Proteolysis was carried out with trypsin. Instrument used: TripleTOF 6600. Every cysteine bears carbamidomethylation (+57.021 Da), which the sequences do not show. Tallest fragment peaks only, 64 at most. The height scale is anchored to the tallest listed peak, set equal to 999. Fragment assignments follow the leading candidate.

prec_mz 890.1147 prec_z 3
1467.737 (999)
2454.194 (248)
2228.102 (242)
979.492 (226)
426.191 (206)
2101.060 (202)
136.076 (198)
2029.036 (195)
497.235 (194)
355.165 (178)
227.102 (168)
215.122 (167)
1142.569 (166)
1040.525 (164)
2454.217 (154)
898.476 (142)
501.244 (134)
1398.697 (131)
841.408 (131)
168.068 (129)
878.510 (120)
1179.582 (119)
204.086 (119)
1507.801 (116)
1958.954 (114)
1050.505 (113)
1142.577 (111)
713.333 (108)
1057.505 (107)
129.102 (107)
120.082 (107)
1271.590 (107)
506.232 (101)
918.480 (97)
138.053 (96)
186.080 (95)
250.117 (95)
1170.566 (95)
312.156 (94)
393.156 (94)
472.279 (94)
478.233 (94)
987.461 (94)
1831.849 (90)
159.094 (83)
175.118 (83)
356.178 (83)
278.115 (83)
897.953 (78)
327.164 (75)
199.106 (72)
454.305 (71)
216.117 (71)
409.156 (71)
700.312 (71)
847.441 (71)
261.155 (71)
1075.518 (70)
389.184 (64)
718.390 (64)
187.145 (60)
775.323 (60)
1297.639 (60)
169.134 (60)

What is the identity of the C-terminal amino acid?
Arginine, R.

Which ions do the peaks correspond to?
y1 +R 175.118
y3 +YY 501.244
y5 +PD 713.333
y6 +K 841.408
y9 +GPF 1142.569
y10 +E 1271.590
y12 +PV 1467.737
y15^2 +LDV 897.953
y16^2 +Y 979.492
y17 +A 2029.036
y18^2 +A 1050.505
y19 +Q 2228.102
y21 +PE 2454.194
y20-NH3^2 1170.566
b20-H2O^2 1075.518
a2 187.145
internal TP 199.106
internal PE 227.102
internal DVP 312.156
internal PEQ 355.165
internal PEQAA 497.235
imm. F 120.082
imm. Y 136.076

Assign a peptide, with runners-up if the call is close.
LTPEQAAYLDVPVEGPFKPDYYR
Probability: 99%
Could also be: none in contention

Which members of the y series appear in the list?
y1, y3, y5, y6, y9, y10, y12, y15, y16, y17, y18, y19 and y21.

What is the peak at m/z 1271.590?
The ion observed at m/z 1271.590 is y10. It represents the last 10 residues (EGPFKPDYYR), charge 1+.